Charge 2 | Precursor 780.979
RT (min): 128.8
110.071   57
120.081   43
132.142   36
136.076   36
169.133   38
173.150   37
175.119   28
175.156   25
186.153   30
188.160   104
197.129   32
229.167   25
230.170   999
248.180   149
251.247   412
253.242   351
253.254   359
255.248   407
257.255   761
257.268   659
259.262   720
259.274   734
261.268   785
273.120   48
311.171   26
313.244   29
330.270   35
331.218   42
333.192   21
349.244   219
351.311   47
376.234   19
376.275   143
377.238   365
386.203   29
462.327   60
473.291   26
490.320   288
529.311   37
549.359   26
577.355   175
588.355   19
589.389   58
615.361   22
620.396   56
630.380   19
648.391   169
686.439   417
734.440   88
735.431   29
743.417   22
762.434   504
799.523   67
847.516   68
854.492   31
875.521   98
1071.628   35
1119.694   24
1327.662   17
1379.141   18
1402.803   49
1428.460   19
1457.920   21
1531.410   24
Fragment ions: {"F immonium": 120.08, "tag ion": 230.17, "internal-SAN": 273.12, "internal-PVN": 311.17, "a1": 349.24, "y1": 376.28, "b1": 377.24, "internal-ISAN": 386.20, "a2": 462.33, "y2-NH3": 473.29, "b2": 490.32, "a3": 549.36, "b3": 577.36, "y3": 589.39, "a4": 620.40, "b4-H2O": 630.38, "b4": 648.39, "y4": 686.44, "a5": 734.44, "b5": 762.43, "y5": 799.52, "b6": 875.52}
Match: [TMT6plex]-FISANLPVNK[TMT6plex] (prob. 99%)
Molecular formula: C67[13C]8H123N15[15N]2O18 | Calculated mass: 1559.9441 Da | Explained intensity: 38% | Bond coverage: 8 of 9 | Protein: protein-tyrosine-phosphatase (MGAL_10B075682, A0A8B6HHH4) | Residues: 1703-1712

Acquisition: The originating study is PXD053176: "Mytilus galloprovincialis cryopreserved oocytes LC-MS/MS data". The sample material stems from Mytilus galloprovincialis. Experimental condition: material: oocytes; multiplexed conditions: seawater control, DMSO 1.5 M, ethylene glycol 1.5 M, each cryoprotectant with flash freezing or monitored slow freezing; fraction: 8. Proteolysis was carried out with trypsin. These spectra were measured on LTQ Orbitrap Elite.